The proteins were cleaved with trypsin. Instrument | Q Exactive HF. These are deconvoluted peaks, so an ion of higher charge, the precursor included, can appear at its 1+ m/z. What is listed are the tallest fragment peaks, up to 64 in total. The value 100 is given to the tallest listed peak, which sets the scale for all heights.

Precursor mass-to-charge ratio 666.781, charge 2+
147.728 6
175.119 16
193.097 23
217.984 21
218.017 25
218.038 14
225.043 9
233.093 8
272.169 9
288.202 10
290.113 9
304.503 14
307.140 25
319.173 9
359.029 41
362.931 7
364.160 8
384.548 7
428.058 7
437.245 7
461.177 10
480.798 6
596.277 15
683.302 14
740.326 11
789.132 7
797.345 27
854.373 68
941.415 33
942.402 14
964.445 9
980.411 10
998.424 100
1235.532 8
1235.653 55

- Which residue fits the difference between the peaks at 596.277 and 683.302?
  Subtraction gives 87.025, which matches the residue mass of serine (S) (87.032).

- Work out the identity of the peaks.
  175.119: y(1)
319.173: y(3)
461.177: b(6)-H2O
596.277: y(6)
683.302: y(7)
740.326: y(8)
797.345: y(9)
854.373: y(10)
941.415: y(11)
980.411: y(12)-H2O
998.424: y(12)

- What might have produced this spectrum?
  GGGYGSGGGSGGYGSR [high]

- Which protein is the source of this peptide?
  Heterogeneous nuclear ribonucleoprotein A3 (HNRNPA3, P51991), residues 361 to 376.

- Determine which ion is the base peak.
  Identity of m/z 998.424: y(12) - the last 12 residues (GSGGGSGGYGSR), charge 1+.